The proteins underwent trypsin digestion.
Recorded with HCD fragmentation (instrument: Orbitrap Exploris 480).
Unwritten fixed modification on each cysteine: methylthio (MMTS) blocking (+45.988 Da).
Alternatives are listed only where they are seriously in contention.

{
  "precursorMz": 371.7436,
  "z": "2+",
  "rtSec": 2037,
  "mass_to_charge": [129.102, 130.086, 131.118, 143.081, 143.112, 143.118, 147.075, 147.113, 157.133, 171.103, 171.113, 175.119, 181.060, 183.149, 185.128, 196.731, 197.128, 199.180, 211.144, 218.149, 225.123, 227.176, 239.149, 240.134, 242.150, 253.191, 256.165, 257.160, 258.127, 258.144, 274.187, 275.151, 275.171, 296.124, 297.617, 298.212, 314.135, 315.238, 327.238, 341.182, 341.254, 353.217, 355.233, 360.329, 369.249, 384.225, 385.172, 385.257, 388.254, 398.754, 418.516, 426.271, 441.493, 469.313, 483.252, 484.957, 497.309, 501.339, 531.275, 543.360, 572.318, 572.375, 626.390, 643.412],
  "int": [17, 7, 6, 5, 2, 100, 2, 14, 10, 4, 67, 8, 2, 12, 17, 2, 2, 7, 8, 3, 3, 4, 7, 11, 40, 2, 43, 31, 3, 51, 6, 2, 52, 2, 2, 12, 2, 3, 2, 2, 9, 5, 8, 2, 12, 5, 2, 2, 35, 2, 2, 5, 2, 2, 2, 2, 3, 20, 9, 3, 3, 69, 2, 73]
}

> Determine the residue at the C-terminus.
Q = glutamine.

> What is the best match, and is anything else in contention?
VAALLKQ
Estimated confidence: 99%

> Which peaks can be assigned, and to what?
147.075 is y1, 275.171 is y2, 388.254 is y3, 501.339 is y4, 572.375 is y5, 643.412 is y6, 171.113 is b2, 242.150 is b3, 355.233 is b4, 257.160 is y2-H2O, 258.144 is y2-NH3, 626.390 is y6-NH3, 143.118 is a2, 327.238 is a4, 143.081 is AA internal, 157.133 is AL-CO internal, 185.128 is AL internal, 199.180 is LL-CO internal, 227.176 is LL internal, 256.165 is AAL internal, 298.212 is ALL internal, 369.249 is AALL internal

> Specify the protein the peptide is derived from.
HP domain-containing protein (AXG93_3911s1240, A0A176W4I2), residues 406 to 412; the same sequence is also encoded elsewhere (other genes: 1).